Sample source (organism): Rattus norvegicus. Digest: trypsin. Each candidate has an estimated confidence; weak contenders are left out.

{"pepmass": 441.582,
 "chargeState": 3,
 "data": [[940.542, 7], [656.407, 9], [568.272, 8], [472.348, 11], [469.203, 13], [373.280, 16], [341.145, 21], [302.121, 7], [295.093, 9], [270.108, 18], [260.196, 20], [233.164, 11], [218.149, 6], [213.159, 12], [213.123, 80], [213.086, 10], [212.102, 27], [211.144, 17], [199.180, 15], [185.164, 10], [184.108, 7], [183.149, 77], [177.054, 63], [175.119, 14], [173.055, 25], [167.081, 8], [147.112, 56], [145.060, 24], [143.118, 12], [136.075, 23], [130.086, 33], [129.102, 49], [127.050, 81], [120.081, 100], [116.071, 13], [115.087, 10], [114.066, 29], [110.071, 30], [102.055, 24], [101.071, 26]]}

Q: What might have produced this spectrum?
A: GDPIPNEQVLIK
Conf.: 99%

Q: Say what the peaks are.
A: y1 = 147.11, y2 = 260.20, y3 = 373.28, y4 = 472.35, y8 = 940.54, b2 = 173.06, b3 = 270.11, y1-H2O = 129.10, y1-NH3 = 130.09, a2 = 145.06, int. PNE = 341.15, int. PNEQ = 469.20, int. PNEQV = 568.27, immonium Q = 101.07, immonium E = 102.06

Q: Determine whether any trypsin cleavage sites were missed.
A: No missed sites.

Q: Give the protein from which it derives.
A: Alpha-1-inhibitor 3 (A1i3, P14046), residues 374 to 385; number of other genes with the same peptide: 1.

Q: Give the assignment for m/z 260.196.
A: Identity of m/z 260.196: y2 - the last 2 residues (IK), charge 1+.